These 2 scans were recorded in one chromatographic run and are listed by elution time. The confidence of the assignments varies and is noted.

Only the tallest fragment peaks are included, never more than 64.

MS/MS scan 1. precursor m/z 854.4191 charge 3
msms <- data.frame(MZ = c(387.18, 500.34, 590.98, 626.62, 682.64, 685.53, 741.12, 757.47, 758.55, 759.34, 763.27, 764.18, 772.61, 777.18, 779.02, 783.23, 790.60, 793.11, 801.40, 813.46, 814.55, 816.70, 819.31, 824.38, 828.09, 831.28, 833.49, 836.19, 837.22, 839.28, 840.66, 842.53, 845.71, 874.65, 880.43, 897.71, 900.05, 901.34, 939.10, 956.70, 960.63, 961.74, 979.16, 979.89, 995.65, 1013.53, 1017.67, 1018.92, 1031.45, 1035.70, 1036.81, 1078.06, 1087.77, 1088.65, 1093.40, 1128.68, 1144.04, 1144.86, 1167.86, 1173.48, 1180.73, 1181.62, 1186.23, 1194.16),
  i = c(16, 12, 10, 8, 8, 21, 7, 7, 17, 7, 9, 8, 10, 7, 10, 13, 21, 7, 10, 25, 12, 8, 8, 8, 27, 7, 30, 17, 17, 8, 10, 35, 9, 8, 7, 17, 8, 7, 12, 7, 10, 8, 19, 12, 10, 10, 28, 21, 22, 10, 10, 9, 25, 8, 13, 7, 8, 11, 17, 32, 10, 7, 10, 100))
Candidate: TNC(cam)DLYEK(cm)LGEYGFQNAILVR
Est. probability: 70%
Other possibilities: nothing close
Peak annotations:
* 387.18 = y3
* 500.34 = y4
* 685.53 = y6
* 813.46 = y7
* 960.63 = y8
* 1017.67 = y9
* 1180.73 = y10
* 590.98 = y10 2+
* 833.49 = y14 2+
* 979.89 = y16 2+
* 1093.40 = y18 2+
* 1173.48 = y19 2+
* 626.62 = b10 2+
* 801.40 = b13 2+
* 939.10 = b15 2+
* 1031.45 = b17 2+
* 1144.86 = b19 2+
* 1194.16 = b20 2+
* 814.55 = y7 M+1
* 961.74 = y8 M+1
* 1181.62 = y10 M+1

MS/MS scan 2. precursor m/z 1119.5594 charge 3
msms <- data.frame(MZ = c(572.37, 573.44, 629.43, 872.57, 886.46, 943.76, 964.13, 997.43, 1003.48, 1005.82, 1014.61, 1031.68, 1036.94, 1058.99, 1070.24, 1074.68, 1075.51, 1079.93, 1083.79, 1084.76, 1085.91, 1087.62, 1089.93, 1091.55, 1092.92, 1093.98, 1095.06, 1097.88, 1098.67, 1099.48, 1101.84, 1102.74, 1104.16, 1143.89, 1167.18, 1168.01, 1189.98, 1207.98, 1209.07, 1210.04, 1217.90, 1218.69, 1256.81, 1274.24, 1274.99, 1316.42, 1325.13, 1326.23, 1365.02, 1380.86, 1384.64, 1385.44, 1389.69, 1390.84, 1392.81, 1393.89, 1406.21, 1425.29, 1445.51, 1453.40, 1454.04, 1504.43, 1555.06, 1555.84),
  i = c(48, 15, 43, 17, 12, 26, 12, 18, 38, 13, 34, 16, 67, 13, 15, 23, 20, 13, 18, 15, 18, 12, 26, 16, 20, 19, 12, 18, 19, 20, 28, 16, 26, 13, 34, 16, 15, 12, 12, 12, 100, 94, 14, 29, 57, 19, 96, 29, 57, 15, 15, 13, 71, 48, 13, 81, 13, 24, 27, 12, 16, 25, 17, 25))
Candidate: TFTTQETITNAETAK(cm)EWFLEAAKDPSAVAK
Est. probability: 25%
Other possibilities: TFTTQETITNAETAKEWFLEAAK(cm)DPSAVAK, 5%
The fragments leave the site open.
Peak annotations (best match):
* 572.37 = y6
* 886.46 = y9
* 1217.90 = y22 2+
* 1274.99 = y23 2+
* 1325.13 = y24 2+
* 1389.69 = y25 2+
* 1454.04 = y26 2+
* 1504.43 = y27 2+
* 1003.48 = y27 3+
* 1555.06 = y28 2+
* 1036.94 = y28 3+
* 573.44 = y6 M+1

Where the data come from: The biological material was derived from Mus musculus. Digestion enzyme: trypsin. How were the spectra acquired? On LTQ Orbitrap Elite, using CID. Expect fragment mass errors of up to 0.5 m/z.